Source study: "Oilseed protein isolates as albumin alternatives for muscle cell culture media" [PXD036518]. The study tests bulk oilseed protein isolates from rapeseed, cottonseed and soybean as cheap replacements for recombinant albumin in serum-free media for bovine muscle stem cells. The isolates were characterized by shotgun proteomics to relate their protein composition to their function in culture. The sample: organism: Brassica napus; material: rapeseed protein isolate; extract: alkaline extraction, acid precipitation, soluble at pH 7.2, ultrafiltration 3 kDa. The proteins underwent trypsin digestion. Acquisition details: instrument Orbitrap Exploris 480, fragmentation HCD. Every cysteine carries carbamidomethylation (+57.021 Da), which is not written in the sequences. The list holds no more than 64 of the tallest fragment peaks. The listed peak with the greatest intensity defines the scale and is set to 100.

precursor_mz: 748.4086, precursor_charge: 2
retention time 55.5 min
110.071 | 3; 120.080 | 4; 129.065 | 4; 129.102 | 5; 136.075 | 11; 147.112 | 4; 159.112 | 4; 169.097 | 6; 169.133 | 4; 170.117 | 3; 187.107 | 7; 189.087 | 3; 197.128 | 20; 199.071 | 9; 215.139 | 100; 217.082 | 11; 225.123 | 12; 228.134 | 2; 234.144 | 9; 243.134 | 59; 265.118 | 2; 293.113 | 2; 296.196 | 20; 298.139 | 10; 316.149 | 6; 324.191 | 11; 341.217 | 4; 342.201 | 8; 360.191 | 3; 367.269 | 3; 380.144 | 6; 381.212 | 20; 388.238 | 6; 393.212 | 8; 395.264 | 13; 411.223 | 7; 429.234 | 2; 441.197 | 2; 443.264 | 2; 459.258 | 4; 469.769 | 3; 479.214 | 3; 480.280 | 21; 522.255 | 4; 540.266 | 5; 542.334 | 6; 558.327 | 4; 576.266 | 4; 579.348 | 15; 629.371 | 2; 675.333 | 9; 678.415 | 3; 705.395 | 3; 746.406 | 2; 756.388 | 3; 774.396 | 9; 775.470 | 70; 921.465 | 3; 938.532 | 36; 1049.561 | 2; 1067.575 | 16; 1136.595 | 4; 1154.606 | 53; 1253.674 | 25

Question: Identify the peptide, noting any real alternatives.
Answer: EIVSEYPVVVFSK
Probability: 0.99

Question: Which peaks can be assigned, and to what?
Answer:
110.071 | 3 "n/a"; 120.080 | 4 "F immonium"; 129.065 | 4 "n/a"; 129.102 | 5 "y1-H2O"; 136.075 | 11 "Y immonium"; 147.112 | 4 "y1"; 159.112 | 4 "int(VS-CO)"; 169.097 | 6 "int(VS-H2O)"; 169.133 | 4 "int(PV-CO)"; 170.117 | 3 "n/a"; 187.107 | 7 "int(VS)"; 189.087 | 3 "int(SE-CO)"; 197.128 | 20 "int(PV)"; 199.071 | 9 "int(SE-H2O)"; 215.139 | 100 "a2"; 217.082 | 11 "int(SE)"; 225.123 | 12 "b2-H2O"; 228.134 | 2 "n/a"; 234.144 | 9 "y2"; 243.134 | 59 "b2"; 265.118 | 2 "int(EY-CO)"; 293.113 | 2 "int(EY)"; 296.196 | 20 "int(PVV)"; 298.139 | 10 "int(VSE-H2O)"; 316.149 | 6 "int(VSE)"; 324.191 | 11 "b3-H2O"; 341.217 | 4 "n/a"; 342.201 | 8 "b3"; 360.191 | 3 "int(YPV)"; 367.269 | 3 "n/a"; 380.144 | 6 "int(SEY)"; 381.212 | 20 "y3"; 388.238 | 6 "y7²⁺"; 393.212 | 8 "n/a"; 395.264 | 13 "int(PVVV)"; 411.223 | 7 "b4-H2O"; 429.234 | 2 "b4"; 441.197 | 2 "n/a"; 443.264 | 2 "n/a"; 459.258 | 4 "int(YPVV)"; 469.769 | 3 "y8²⁺"; 479.214 | 3 "int(VSEY)"; 480.280 | 21 "y4"; 522.255 | 4 "n/a"; 540.266 | 5 "b5-H2O"; 542.334 | 6 "int(PVVVF)"; 558.327 | 4 "n/a"; 576.266 | 4 "n/a"; 579.348 | 15 "y5"; 629.371 | 2 "n/a"; 675.333 | 9 "n/a"; 678.415 | 3 "y6"; 705.395 | 3 "n/a"; 746.406 | 2 "n/a"; 756.388 | 3 "n/a"; 774.396 | 9 "n/a"; 775.470 | 70 "y7"; 921.465 | 3 "n/a"; 938.532 | 36 "y8"; 1049.561 | 2 "y9-H2O"; 1067.575 | 16 "y9"; 1136.595 | 4 "y10-H2O"; 1154.606 | 53 "y10"; 1253.674 | 25 "y11"

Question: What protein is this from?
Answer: Glutaredoxin domain-containing protein (HID58_084756, A0ABQ7XKL9, Brassica napus), residues 12 to 24; number of other genes with the same peptide: 2.

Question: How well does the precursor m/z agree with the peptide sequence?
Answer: Computed m/z 748.4058, giving +3.8 ppm error.

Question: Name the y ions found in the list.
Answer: y1, y2, y3, y4, y5, y6, y7, y8, y9, y10 and y11.

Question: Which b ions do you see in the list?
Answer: b2, b3 and b4.